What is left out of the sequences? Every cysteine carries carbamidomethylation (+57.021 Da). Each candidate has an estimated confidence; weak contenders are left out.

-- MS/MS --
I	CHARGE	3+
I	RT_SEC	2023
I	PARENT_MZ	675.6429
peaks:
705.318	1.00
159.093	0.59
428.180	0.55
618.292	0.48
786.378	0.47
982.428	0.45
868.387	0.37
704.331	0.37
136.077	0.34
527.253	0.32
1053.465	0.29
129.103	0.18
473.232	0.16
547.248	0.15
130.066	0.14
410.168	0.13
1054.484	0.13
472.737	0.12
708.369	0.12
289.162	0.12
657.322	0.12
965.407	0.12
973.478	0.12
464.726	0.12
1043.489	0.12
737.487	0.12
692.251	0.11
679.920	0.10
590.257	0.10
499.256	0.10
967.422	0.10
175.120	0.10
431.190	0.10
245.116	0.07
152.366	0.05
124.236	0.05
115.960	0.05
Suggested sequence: KQASEQNWANYSAEQ[Deamidated]NR (prob. 85%); alternatively KQASEQNWANYSAEQN[Deamidated]R (prob. 10%)
Too few site-determining ions to place the modification firmly.
Formula: C84H125N27O32 | Monoisotopic mass: 2023.8984 Da | Explained intensity: 66% | Bond coverage: 10 of 16 | From protein: Gap junction alpha-1 protein (GJA1, P17302) | Taxon: Homo sapiens
Identified fragments (top candidate): 175.12 = y1, 289.16 = y2, 547.25 = y4, 618.29 = y5, 705.32 = y6, 868.39 = y7, 982.43 = y8, 1053.47 = y9, 590.26 = y15^3, 786.38 = b7, 1043.49 = b9, 704.33 = b12^2, 965.41 = y8-NH3, 527.25 = b5-NH3, 136.08 = imm Y, 159.09 = imm W

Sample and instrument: The origin of the sample is Homo sapiens. The spectra were recorded with HCD fragmentation.